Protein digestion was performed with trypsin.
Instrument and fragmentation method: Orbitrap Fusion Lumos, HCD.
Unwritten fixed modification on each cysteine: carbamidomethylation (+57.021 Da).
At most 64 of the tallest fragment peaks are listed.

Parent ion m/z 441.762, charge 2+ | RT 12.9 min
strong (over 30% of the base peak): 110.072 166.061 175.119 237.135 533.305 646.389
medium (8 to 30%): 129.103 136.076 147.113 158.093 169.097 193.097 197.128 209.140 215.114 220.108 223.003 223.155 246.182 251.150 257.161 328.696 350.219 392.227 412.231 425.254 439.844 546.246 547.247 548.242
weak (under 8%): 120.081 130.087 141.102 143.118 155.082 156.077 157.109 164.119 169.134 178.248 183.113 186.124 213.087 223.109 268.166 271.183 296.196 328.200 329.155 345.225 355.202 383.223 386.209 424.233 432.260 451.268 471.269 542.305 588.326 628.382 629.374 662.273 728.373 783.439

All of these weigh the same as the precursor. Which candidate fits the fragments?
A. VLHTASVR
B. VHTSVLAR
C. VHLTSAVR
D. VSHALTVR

Best fit: C
b and y ions with a match: 7 for A, 5 for B, 9 for C and 3 for D.

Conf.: secure
Identified fragments:
mz,ion
110.072,immonium H
157.109,y1-H2O
158.093,y1-NH3
175.119,y1
209.140,a2
223.155,HL-CO internal
237.135,b2
251.150,HL internal
257.161,y2-NH3
328.200,y3-NH3
345.225,y3
350.219,b3
383.223,y7-H2O(2+)
392.227,y7(2+)
432.260,y4
451.268,b4
533.305,y5
628.382,y6-H2O
646.389,y6